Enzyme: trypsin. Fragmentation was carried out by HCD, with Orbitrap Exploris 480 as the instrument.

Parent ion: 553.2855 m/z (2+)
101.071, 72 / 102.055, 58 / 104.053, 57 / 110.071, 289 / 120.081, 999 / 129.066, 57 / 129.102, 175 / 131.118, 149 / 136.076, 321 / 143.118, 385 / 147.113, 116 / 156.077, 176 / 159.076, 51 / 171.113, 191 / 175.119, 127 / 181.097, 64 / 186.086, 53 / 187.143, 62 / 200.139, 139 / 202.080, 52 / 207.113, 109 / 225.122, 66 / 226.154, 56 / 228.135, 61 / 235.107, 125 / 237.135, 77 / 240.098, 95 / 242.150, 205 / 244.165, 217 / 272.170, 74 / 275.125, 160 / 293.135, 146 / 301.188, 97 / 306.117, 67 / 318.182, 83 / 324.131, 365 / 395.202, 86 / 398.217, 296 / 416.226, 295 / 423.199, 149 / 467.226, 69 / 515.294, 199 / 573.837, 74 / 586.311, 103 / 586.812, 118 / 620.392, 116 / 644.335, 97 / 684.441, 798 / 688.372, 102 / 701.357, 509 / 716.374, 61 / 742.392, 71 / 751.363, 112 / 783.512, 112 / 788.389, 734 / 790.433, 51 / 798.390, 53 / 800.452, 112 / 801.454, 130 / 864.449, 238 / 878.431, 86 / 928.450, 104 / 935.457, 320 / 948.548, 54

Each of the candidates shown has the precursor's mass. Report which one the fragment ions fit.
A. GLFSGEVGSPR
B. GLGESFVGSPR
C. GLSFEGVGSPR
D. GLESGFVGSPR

A
Matched b and y ions stand at 10 for A, 8 for B, 7 for C and 6 for D.

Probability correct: 0.99
Ion assignments: y1 at 175.119, y2 at 272.170, y4 at 416.226, y5 at 515.294, y6 at 644.335, y7 at 701.357, y8 at 788.389, y9 at 935.457, b2 at 171.113, b3 at 318.182, y4-H2O at 398.217, a2 at 143.118, imm. E at 102.055, imm. F at 120.081